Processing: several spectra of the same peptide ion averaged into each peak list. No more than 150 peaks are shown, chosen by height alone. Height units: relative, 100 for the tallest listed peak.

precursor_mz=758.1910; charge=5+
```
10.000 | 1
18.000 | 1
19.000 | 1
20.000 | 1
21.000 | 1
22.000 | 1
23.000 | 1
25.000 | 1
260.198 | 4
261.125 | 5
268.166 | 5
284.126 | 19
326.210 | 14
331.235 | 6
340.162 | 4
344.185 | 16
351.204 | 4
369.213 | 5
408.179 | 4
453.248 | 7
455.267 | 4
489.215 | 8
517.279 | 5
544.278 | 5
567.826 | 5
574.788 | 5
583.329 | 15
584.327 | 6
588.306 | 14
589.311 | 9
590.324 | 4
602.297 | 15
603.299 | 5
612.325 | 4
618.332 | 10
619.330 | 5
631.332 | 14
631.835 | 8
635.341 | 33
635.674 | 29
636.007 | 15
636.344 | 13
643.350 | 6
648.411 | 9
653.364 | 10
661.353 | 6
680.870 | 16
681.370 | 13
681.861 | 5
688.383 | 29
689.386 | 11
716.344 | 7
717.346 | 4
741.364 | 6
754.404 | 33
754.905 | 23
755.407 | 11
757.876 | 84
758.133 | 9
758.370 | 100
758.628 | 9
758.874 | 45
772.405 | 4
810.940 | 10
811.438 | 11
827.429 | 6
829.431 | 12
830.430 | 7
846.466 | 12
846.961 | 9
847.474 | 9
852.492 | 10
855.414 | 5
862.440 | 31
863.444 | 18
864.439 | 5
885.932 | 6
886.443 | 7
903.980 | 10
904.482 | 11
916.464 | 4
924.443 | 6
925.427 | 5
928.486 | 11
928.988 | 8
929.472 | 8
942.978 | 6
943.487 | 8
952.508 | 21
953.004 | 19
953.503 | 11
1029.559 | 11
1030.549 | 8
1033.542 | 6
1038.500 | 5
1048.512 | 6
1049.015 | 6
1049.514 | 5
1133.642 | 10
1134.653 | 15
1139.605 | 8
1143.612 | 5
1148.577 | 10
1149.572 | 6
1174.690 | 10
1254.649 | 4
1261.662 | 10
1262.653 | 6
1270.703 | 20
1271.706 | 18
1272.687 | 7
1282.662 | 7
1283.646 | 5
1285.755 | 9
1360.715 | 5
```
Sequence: E[Glu->pyro-Glu]LEKLEN[Deamidated]SLGGIKDM[Oxidation]GGLPDALFVIDADHEHIAIK - fairly high
Modifications: cyclisation to pyroglutamate on E1, deamidation on N7 and oxidation on M15; Elemental formula: C168H268N42O55S; Theoretical neutral mass: 3785.9186 Da; Backbone bonds with an ion: 13 of 34; From protein: Small ribosomal subunit protein uS2 (rpsB, P0A7V0); Position in protein: 140-174; Protein's organism: Escherichia coli; Order not shown by the fragments: E1-D14, M15-G17, A27-I32, I34-K35
Assigned peaks: [(260.198, "y2"), (331.235, "y3"), (1033.542, "y9"), (517.279, "y9²⁺"), (1148.577, "y10"), (574.788, "y10²⁺"), (1261.662, "y11"), (631.332, "y11²⁺"), (1360.715, "y12"), (680.870, "y12²⁺"), (754.404, "y13²⁺"), (810.940, "y14²⁺"), (846.466, "y15²⁺"), (903.980, "y16²⁺"), (952.508, "y17²⁺"), (635.341, "y17³⁺"), (1139.605, "y21²⁺"), (885.932, "b17²⁺"), (1048.512, "b20²⁺"), (1254.649, "b24-H2O²⁺"), (268.166, "internal GLP"), (284.126, "internal PDA"), (544.278, "internal PDALF"), (643.350, "internal PDALFV"), (631.835, "y11²⁺ isotope"), (635.674, "y17³⁺ isotope"), (636.007, "y17³⁺ 2nd isotope"), (636.344, "y17³⁺ 3rd isotope"), (681.370, "y12²⁺ isotope"), (681.861, "y12²⁺ 2nd isotope"), (754.905, "y13²⁺ isotope"), (755.407, "y13²⁺ 2nd isotope"), (811.438, "y14²⁺ isotope"), (846.961, "y15²⁺ isotope"), (847.474, "y15²⁺ 2nd isotope"), (886.443, "b17²⁺ isotope"), (904.482, "y16²⁺ isotope"), (953.004, "y17²⁺ isotope"), (953.503, "y17²⁺ 2nd isotope"), (1049.015, "b20²⁺ isotope"), (1049.514, "b20²⁺ 2nd isotope"), (1149.572, "y10 isotope"), (1262.653, "y11 isotope")]

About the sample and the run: In terms of species, the sample is from Escherichia coli. Frag. method: HCD.